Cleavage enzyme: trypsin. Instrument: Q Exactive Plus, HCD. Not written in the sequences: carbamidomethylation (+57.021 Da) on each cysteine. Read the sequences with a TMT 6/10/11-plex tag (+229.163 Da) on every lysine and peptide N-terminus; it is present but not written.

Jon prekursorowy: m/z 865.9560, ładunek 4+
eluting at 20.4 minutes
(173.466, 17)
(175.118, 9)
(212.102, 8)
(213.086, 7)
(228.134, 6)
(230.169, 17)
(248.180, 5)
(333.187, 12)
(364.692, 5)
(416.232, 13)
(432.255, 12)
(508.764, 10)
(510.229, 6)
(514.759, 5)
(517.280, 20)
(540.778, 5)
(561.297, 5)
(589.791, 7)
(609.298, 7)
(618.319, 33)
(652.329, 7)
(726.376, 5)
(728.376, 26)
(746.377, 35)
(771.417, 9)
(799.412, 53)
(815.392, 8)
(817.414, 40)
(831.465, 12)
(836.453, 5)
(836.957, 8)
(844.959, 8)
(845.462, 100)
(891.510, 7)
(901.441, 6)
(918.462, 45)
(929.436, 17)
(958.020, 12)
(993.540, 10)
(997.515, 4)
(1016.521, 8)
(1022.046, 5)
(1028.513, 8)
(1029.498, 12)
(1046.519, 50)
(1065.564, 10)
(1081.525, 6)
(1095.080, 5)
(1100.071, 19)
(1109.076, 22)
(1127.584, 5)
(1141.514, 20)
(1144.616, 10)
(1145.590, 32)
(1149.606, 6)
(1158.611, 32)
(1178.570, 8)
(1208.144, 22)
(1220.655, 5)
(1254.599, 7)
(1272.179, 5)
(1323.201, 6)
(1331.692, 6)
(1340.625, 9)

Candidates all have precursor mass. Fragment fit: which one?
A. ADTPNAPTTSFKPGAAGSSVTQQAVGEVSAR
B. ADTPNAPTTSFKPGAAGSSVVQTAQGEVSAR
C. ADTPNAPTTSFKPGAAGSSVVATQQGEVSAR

Answer: B
Matched ions (b and y): 19 for A, 25 for B and 22 for C.

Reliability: very strong, 99%
Assigned peaks: y1 at 175.118, int(PN) at 212.102, int(VQ) at 228.134, tag ion at 230.169, y3 at 333.187, b2 at 416.232, y4 at 432.255, y10-H2O++ at 514.759, b3 at 517.280, y5 at 561.297, y6 at 618.319, b5 at 728.376, y7 at 746.377, a6 at 771.417, b6 at 799.412, y8 at 817.414, b12-H2O++ at 836.453, b12-H2O++ isotope at 836.957, b12++ at 845.462, int(PTTSFK) at 891.510, y9-NH3 at 901.441, y9 at 918.462, b15++ at 958.020, b16++ at 993.540, b8 at 997.515, b17++ at 1022.046, y10-H2O at 1028.513, y10-NH3 at 1029.498, y10 at 1046.519, b18++ at 1065.564, b9-NH3 at 1081.525, b19-H2O++ at 1100.071, b19++ at 1109.076, y11-H2O at 1127.584, y11 at 1145.590, b20-H2O++ at 1149.606, b20++ at 1158.611, b21++ at 1208.144, b22++ at 1272.179, y13 at 1331.692